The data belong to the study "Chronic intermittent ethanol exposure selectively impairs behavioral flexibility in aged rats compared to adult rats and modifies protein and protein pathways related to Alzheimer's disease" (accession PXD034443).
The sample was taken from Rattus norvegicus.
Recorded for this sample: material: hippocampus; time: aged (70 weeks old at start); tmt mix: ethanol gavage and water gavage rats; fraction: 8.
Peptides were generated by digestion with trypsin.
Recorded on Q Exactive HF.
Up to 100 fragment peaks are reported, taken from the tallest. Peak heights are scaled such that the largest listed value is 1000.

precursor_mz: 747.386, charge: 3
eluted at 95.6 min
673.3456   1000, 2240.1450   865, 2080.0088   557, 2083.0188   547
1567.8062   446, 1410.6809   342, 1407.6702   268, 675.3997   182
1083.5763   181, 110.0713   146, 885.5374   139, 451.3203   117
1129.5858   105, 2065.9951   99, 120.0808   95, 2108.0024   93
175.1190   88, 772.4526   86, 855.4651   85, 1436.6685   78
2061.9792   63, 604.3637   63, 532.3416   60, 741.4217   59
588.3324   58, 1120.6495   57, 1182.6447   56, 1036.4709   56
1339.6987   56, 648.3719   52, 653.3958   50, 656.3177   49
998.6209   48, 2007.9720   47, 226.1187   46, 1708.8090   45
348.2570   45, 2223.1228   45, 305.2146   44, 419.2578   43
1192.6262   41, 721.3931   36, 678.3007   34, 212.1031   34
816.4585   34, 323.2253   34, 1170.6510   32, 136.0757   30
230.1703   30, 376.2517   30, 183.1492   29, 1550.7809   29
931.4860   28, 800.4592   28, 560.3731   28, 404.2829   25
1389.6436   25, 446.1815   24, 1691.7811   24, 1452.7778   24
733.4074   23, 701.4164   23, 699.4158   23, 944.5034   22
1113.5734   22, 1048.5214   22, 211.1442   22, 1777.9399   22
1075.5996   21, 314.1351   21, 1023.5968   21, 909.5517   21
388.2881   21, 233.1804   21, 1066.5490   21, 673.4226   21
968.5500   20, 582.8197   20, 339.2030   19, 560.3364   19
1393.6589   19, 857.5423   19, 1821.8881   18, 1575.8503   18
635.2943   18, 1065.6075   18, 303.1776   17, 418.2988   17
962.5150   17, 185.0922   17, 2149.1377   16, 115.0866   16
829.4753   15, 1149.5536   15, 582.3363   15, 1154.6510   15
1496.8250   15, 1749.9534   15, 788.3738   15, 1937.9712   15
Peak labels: 175.12 [y1]; 303.18 [y2]; 673.35 [y5]; 788.37 [y6]; 1048.52 [y8]; 1708.81 [y14]; 1821.89 [y15]; 419.26 [b1]; 532.34 [b2]; 800.46 [b5]; 1192.63 [b8]; 1339.70 [b9]; 1452.78 [b10]; 1567.81 [b11]; 1777.94 [b13]; 1937.97 [b14]; 446.18 [y3-NH3]; 656.32 [y5-NH3]; 1691.78 [y14-NH3]; 1023.60 [b7-H2O]; 1550.78 [b11-NH3]; 1749.95 [a13]; 2240.15 [precursor]; 120.08 [F immonium]; 305.21 [cleaved tag]
Putative peptide: (+304.21)-NIPNGLQEFLDPLC(+57.02)QR and a sodium ion in place of a proton (+21.982 Da), position not fixed by the fragments
Probability correct: 90%
Other contenders: none close